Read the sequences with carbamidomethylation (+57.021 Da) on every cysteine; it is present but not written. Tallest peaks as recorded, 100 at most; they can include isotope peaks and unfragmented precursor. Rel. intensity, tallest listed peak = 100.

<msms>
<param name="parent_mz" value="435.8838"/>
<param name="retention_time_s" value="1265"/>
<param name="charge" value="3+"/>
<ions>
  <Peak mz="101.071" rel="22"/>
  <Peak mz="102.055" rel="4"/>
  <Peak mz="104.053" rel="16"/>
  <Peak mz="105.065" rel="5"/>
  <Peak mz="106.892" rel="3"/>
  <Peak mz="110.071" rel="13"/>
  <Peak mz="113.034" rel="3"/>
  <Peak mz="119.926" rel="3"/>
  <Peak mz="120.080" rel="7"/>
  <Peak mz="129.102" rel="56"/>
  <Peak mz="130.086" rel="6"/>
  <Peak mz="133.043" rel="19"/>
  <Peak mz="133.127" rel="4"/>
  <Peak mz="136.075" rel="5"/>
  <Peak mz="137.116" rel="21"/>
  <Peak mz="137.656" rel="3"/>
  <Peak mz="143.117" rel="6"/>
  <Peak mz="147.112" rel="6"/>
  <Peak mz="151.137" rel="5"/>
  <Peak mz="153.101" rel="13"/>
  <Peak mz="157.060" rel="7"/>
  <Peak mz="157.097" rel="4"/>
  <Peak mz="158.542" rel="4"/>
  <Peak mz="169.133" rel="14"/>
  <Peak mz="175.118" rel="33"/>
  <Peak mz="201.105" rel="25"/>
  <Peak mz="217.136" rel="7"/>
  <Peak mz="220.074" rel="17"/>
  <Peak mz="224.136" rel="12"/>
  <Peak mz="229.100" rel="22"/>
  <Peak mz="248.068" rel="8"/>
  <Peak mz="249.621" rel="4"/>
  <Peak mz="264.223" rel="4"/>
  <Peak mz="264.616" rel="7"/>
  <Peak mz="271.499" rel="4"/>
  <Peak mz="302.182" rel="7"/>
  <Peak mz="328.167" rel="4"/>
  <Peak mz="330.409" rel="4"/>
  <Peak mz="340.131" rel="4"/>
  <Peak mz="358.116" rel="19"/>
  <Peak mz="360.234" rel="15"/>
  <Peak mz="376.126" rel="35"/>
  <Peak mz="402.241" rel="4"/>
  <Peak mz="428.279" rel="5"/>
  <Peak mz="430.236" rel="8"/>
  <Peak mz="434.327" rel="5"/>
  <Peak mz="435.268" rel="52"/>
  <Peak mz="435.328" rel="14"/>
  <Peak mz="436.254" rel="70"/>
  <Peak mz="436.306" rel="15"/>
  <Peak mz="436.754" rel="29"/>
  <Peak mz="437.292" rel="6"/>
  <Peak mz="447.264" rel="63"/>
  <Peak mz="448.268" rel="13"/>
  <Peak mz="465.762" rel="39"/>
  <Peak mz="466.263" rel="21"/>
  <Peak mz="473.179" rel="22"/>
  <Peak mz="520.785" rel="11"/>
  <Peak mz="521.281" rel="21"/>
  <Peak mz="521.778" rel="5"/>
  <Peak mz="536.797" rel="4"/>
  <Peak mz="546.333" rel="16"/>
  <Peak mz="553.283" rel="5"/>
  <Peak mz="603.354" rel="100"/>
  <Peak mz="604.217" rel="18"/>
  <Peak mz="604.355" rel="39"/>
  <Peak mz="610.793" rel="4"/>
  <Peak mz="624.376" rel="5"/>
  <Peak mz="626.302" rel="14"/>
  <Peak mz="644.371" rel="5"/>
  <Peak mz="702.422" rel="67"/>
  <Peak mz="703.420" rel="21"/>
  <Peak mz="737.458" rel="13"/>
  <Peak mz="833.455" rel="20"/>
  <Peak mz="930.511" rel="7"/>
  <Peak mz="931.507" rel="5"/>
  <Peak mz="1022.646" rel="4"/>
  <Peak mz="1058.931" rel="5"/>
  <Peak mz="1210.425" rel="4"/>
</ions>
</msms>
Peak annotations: 175.118: y1, 360.234: y3, 447.264: y4, 224.136: y4++, 546.333: y5, 603.354: y6, 302.182: y6++, 702.422: y7, 833.455: y8, 930.511: y9, 465.762: y9++, 248.068: b2, 376.126: b3, 473.179: b4, 604.217: b5, 430.236: y4-NH3, 520.785: y10-H2O++, 521.281: y10-NH3++, 358.116: b3-H2O, 133.043: a1, 220.074: a2, 129.102: internal VG-CO, 157.097: internal VG, 201.105: internal PM-CO, 229.100: internal PM, 328.167: internal PMV, 101.071: Imm-Q, 104.053: Imm-M, 448.268: y4 isotope, 466.263: y9++ isotope, 521.778: y10-NH3++ isotope, 604.355: y6 isotope, 703.420: y7 isotope, 931.507: y9 isotope
Peptide: CSQPMVGVSGKR
Chance of being right: 99%
Modified residues: only the fixed ones
Molecular formula: C52H92N18O17S2
Calculated mass: 1304.6329 Da
Precursor neutral mass: 1304.630 Da

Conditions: Sample: Homo sapiens. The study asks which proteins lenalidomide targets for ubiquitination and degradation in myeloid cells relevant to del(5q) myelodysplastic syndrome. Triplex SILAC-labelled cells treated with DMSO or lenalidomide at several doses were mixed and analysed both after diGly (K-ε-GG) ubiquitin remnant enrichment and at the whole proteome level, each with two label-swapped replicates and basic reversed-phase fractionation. The protease used was trypsin. Peptide fragmentation: HCD.